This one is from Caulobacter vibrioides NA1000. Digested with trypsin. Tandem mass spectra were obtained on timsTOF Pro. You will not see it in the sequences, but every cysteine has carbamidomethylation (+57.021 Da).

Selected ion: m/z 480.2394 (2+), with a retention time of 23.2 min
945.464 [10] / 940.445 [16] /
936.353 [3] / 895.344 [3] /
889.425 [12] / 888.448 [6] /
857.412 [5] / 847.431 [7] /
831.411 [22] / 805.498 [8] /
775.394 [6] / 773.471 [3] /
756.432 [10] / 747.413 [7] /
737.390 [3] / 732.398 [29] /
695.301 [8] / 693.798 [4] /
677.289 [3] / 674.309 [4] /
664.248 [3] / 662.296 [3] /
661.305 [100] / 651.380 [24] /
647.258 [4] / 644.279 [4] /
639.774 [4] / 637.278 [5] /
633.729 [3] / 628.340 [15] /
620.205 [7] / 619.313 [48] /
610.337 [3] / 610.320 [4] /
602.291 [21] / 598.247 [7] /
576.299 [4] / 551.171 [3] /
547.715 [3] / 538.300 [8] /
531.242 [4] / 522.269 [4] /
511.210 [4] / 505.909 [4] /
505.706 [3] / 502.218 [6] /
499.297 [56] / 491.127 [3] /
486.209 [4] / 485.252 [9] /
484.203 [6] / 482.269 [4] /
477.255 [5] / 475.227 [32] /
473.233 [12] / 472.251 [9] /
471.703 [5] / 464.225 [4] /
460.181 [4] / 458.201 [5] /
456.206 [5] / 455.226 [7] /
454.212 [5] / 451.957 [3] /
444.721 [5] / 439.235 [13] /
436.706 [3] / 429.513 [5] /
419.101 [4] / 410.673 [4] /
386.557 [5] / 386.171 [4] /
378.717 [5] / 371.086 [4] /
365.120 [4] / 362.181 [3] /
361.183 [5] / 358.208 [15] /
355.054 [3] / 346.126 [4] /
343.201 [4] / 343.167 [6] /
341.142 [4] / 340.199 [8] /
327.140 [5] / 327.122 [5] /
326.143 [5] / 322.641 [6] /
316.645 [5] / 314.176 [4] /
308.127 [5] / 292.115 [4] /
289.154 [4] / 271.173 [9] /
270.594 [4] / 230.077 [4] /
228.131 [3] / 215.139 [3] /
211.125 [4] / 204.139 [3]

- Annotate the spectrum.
  y3 = 361.183 | y4 = 475.227 | y5 = 661.305 | y7 = 831.411 | y8(2+) = 444.721 | b5 = 485.252 | y4-17 = 458.201 | y5-17 = 644.279 | y5-17(2+) = 322.641

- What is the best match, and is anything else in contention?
  AGGLWNEGR
Posterior probability: 99%
Other possibilities: none

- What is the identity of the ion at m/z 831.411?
  At m/z 831.411: y7, corresponding to the last 7 residues (GLWNEGR), charge 1+.

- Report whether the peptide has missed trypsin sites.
  None present.

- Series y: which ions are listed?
  y3, y4, y5, y7 and y8.